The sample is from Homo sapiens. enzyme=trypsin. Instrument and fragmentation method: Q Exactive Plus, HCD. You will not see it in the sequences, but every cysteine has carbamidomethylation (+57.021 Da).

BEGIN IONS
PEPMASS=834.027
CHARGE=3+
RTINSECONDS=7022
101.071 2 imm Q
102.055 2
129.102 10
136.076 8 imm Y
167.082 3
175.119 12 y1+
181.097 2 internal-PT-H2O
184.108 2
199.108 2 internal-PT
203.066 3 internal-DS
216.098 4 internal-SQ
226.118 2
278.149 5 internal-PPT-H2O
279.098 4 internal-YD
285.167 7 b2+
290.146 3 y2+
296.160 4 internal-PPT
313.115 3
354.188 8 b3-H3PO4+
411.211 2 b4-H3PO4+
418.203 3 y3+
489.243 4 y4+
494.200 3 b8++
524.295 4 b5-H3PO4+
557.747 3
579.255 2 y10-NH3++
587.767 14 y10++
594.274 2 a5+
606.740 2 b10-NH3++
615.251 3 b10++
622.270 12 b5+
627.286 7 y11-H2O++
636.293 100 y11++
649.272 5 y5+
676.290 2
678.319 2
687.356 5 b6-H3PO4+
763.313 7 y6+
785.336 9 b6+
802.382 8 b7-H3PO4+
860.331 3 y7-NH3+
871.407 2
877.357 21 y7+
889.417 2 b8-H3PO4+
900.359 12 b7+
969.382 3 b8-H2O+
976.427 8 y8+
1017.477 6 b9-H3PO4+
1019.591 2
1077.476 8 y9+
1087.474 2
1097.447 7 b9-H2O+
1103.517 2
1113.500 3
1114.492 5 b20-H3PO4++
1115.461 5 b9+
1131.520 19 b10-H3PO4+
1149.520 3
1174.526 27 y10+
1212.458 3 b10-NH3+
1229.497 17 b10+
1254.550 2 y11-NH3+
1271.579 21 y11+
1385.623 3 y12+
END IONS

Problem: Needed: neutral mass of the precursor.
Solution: Take the m/z, subtract 1.00728, multiply what remains by 3, and you get 2499.059 Da.

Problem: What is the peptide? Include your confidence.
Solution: RQS[Phospho]GLYDSQNPPTVNNCAQDR
Assignment confidence: 99%